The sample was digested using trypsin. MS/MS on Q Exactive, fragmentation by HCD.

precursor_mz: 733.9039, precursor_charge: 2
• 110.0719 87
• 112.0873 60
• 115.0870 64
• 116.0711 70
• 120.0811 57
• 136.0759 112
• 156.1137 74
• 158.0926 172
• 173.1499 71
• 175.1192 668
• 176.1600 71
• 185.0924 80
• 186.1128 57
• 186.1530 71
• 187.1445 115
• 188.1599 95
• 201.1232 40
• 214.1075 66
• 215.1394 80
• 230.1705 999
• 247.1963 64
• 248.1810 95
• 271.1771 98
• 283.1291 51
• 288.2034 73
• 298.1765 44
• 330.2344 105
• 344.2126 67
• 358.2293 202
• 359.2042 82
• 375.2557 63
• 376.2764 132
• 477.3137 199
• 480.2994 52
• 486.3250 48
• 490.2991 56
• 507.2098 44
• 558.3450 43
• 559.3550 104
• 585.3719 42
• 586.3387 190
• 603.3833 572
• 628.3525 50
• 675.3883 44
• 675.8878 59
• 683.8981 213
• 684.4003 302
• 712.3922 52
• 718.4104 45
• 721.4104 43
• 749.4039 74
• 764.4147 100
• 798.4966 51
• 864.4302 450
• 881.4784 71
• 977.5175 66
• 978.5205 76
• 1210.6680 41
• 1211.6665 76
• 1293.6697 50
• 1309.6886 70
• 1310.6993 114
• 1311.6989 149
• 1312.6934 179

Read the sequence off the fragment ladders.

The neutral mass calculated from the precursor m/z 733.9039 and charge 2+ is 1465.793 Da.

For the y series, read from the C-terminus and start from water plus a proton (19.018):
y1 175.1192: +156.1014 = R
y2 288.2034: +113.0842 = L/I
y4 490.2991: +202.0957 = a gap, perhaps A + M, or T + T
y5 603.3833: +113.0842 = L/I
y6 718.4104: +115.0271 = D
y7 881.4784: +163.0680 = Y
MH+ exceeds the last y ion by 585.32, corresponding to a stretch of undetermined residues

b series | from N-terminus | start H+ (1.007):
b1 358.2293: +357.2220 = Q with the terminal +229.16
b ion 586.3387: +228.1094 = a gap, perhaps D + L/I, or E + V, or M + P
b ion 749.4039: +163.0652 = Y
b ion 864.4302: +115.0263 = D
b ion 977.5175: +113.0873 = L/I

Together the steps give [TMT6plex]-Q[228.1094]YDL[202.0957]LR, with each open stretch written as its mass. L is written for L/I.

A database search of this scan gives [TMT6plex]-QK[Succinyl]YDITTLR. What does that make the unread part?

228.1094 Da is K[Succinyl], whose residues add up to 228.111.
202.0957 Da is TT, whose residues add up to 202.095.
Calculated mass 1465.798 Da; observed 1465.793 Da.

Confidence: fairly high, 90%
Assigned peaks: 175.12 -> y1+, 288.20 -> y2+, 490.30 -> y4+, 603.38 -> y5+, 718.41 -> y6+, 881.48 -> y7+, 358.23 -> b1+, 586.34 -> b2+, 749.40 -> b3+, 864.43 -> b4+, 977.52 -> b5+, 158.09 -> y1-NH3+, 271.18 -> y2-NH3+, 585.37 -> y5-H2O+, 330.23 -> a1+, 558.35 -> a2+, 721.41 -> a3+, 507.21 -> internal K[Succinyl]YD, 112.09 -> imm(R-NH3), 136.08 -> imm(Y), 230.17 -> tag ion, 978.52 -> b5+ isotope